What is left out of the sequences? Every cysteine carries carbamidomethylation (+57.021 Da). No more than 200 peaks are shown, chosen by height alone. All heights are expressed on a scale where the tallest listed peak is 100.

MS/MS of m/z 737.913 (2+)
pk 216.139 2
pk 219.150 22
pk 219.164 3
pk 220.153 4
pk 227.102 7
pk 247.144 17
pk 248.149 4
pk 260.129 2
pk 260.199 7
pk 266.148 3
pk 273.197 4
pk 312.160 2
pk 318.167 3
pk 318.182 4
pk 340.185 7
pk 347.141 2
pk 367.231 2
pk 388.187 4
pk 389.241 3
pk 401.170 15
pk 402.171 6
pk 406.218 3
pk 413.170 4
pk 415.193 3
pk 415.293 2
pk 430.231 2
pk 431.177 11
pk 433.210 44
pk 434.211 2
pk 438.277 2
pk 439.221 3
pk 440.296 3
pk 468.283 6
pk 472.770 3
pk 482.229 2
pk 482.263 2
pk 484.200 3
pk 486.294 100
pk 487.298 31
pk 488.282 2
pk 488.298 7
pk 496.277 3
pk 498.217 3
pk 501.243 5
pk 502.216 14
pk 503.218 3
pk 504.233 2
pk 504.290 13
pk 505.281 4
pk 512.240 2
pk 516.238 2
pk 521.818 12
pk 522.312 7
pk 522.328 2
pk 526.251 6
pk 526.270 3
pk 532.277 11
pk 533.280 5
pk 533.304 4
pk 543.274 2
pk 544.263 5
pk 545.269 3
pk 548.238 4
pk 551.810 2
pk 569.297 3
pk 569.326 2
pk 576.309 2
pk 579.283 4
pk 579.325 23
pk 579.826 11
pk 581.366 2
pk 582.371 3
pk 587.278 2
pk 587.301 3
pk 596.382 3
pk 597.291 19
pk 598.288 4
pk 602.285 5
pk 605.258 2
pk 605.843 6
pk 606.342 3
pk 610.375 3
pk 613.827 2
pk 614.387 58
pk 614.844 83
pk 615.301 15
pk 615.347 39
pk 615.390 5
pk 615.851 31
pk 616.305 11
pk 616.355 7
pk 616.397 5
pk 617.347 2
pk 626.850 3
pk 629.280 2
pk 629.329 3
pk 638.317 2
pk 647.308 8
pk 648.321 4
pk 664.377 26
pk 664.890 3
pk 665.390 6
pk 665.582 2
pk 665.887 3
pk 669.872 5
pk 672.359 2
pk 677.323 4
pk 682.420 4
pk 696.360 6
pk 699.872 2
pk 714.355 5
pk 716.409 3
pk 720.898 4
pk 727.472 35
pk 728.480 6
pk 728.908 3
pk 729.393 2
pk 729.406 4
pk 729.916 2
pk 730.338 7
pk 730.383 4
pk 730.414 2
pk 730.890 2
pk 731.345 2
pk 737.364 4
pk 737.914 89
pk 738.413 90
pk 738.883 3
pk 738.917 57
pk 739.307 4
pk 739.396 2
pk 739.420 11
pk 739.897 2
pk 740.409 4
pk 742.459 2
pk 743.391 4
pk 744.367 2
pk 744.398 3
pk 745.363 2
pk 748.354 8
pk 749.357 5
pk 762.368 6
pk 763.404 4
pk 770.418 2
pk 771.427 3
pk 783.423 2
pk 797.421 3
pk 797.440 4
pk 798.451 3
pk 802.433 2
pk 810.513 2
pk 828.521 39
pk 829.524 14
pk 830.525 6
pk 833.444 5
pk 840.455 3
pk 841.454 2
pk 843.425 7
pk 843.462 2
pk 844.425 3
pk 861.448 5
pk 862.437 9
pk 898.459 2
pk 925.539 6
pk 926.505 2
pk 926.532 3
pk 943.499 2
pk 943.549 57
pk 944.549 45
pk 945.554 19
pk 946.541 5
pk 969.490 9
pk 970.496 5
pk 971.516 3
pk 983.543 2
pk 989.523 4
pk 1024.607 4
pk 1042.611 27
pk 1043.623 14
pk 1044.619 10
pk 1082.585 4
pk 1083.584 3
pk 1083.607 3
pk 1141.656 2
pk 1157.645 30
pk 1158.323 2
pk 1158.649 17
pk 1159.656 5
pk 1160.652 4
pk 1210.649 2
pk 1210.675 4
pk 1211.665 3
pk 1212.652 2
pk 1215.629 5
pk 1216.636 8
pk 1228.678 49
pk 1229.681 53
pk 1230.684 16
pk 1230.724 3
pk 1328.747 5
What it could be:
#1 FVADVDTLKPELK (prob. 99%)
Chemical formula: C68H111N15O21
Observed mass: 1473.811 Da
Peak labels: y2 = 260.199 | y3 = 389.241 | y4 = 486.294 | y5 = 614.387 | y6 = 727.472 | y7 = 828.521 | y8 = 943.549 | y9 = 1042.611 | y10 = 1157.645 | y10^2 = 579.325 | y11 = 1228.678 | y11^2 = 614.844 | y12^2 = 664.377 | b2 = 247.144 | b3 = 318.182 | b4 = 433.210 | b5 = 532.277 | b6 = 647.308 | b7 = 748.354 | b9 = 989.523 | b11 = 1215.629 | y4-H2O = 468.283 | y5-H2O = 596.382 | y7-H2O = 810.513 | y8-H2O = 925.539 | y9-H2O = 1024.607 | y11-H2O = 1210.675 | y11-H2O^2 = 605.843 | b7-H2O = 730.338 | b8-H2O = 843.425 | b9-H2O = 971.516 | a2 = 219.150 | prec-H2O^2 = 728.908 | prec-NH3^2 = 729.406 | prec^2 = 737.914 | int PE = 227.102 | int PEL = 340.185 | int ADVD = 401.170 | int DVDT = 431.177 | a2+i = 220.153 | b2+i = 248.149 | int ADVD+i = 402.171 | b4+i = 434.211 | y4+i = 487.298 | y4+2i = 488.298 | b5+i = 533.280 | y10^2+i = 579.826 | y11-H2O^2+i = 606.342 | y11^2+i = 615.347 | y11^2+2i = 615.851 | y11^2+3i = 616.355 | y6+i = 728.480 | prec^2+i = 738.413 | prec^2+2i = 738.917 | prec^2+3i = 739.420 | b7+i = 749.357 | y7+i = 829.524 | y7+2i = 830.525 | b8-H2O+i = 844.425 | y8+i = 944.549 | y8+2i = 945.554 | y9+i = 1043.623 | y9+2i = 1044.619 | y10+i = 1158.649 | y10+2i = 1159.656 | y10+3i = 1160.652 | y11+i = 1229.681 | y11+2i = 1230.684

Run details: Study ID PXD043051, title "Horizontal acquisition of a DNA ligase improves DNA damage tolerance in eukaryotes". The sample comes from Adineta vaga. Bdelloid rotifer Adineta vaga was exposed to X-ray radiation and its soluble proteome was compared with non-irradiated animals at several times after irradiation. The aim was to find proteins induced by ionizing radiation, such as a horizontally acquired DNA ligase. Recorded for this sample: material: whole animal soluble protein extract. The proteins were cleaved with trypsin. The data come from timsTOF Pro.